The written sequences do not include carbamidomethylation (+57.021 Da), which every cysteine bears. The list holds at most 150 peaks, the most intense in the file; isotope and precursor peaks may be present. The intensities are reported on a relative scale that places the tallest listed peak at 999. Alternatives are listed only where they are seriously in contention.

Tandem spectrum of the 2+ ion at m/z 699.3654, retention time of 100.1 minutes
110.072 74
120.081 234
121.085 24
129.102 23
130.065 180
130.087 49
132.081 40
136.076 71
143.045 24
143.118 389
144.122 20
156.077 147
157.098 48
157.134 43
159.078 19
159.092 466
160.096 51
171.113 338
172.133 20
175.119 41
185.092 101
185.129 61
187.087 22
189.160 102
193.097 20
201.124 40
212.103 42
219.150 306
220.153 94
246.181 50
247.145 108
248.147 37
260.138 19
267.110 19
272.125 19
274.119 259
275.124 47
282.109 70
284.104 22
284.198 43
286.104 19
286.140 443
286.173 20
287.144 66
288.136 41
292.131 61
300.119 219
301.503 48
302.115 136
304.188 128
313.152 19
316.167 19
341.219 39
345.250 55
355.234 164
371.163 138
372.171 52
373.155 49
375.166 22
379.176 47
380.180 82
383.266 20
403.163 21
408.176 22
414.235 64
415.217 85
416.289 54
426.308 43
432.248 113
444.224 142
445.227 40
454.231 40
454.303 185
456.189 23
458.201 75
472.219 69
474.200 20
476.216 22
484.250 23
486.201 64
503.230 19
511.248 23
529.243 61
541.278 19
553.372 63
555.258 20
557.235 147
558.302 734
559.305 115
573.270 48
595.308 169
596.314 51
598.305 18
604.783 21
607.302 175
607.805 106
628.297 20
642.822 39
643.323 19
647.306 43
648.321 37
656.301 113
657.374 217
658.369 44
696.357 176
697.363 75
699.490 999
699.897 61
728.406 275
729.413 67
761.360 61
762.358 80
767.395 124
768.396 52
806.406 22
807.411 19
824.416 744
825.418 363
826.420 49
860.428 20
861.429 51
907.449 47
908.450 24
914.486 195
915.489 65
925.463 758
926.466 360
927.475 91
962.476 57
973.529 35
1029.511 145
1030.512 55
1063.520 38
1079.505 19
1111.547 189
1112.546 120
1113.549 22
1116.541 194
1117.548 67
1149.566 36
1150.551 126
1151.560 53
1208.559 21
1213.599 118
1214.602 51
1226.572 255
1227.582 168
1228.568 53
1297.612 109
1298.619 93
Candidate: IAPSDWAVPQASR (99%)
Formula: C62H96N18O19
Precursor error: +4.5 ppm
Share of listed intensity explained: 27%
Bond coverage: 9 of 12
Order taken from the database: P9-S12
Annotation:
  157.134 a2
  159.092 W immonium
  160.096 W immonium M+1
  175.119 y1
  185.129 b2
  282.109 internal PSD-H2O
  300.119 internal PSD
  316.167 y3-NH3
  444.224 y4-NH3
  445.227 y4-NH3 M+1
  472.219 internal DWAV
  486.201 internal PSDW
  541.278 y5-NH3
  557.235 internal PSDWA
  558.302 y5
  559.305 y5 M+1
  598.305 y11-H2O²⁺
  607.302 y11²⁺
  607.805 y11²⁺ M+1
  642.822 y12²⁺
  643.323 y12²⁺ M+1
  656.301 internal PSDWAV
  657.374 y6
  728.406 y7
  729.413 y7 M+1
  914.486 y8
  915.489 y8 M+1
  1029.511 y9
  1030.512 y9 M+1
  1116.541 y10
  1117.548 y10 M+1
  1213.599 y11
  1214.602 y11 M+1

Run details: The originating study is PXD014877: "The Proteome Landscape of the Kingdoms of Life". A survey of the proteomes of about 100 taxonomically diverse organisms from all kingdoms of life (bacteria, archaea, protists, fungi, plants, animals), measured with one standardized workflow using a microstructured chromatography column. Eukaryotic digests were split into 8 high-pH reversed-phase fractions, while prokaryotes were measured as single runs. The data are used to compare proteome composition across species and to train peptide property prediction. Recorded for this sample: organism: Gallus gallus; fraction: high-pH fraction 7. Digest: trypsin. Tandem mass spectra were obtained on Q Exactive by means of HCD fragmentation.